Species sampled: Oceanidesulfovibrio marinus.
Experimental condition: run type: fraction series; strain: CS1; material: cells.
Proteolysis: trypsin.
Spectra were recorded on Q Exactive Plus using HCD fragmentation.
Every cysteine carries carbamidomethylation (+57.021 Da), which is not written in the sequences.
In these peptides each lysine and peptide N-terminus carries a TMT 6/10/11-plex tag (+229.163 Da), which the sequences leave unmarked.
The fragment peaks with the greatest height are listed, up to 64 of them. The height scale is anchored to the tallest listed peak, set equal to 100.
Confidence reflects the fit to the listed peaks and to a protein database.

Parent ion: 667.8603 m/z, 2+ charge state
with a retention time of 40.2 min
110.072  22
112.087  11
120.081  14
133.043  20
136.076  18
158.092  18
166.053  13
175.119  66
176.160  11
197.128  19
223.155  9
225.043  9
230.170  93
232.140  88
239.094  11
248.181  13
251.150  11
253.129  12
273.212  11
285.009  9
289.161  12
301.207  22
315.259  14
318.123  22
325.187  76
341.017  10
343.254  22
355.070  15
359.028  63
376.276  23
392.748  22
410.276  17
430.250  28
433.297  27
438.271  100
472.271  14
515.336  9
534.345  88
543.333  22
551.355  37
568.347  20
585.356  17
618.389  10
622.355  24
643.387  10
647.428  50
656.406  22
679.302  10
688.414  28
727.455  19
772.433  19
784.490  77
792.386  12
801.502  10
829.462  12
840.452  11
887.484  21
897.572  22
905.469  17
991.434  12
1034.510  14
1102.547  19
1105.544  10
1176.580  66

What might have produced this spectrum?
AELLACLCR
Reliability: almost certain

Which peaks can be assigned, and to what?
ion	m/z
y1 +R	175.119
y5	679.302
y6 +L	792.386
y7 +L	905.469
y8 +E	1034.510
b1 +A	301.207
b2 +E	430.250
b3 +L	543.333
b5 +LA	727.455
b6 +C	887.484
y1-NH3	158.092
y2-NH3	318.123
a1	273.212
a3	515.336
Imm-R-NH3	112.087
Imm-C(cam)	133.043
tag ion	230.170

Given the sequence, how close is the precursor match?
That is an error of +0.8 ppm, since the calculated m/z is 667.8597.

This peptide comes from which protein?
STAS domain-containing protein (DQK91_11020, A0A6P1ZJ07), residues 19 to 27.

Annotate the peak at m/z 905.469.
That's y7 at m/z 905.469, in other words the last 7 residues (LLACLCR), charge 1+.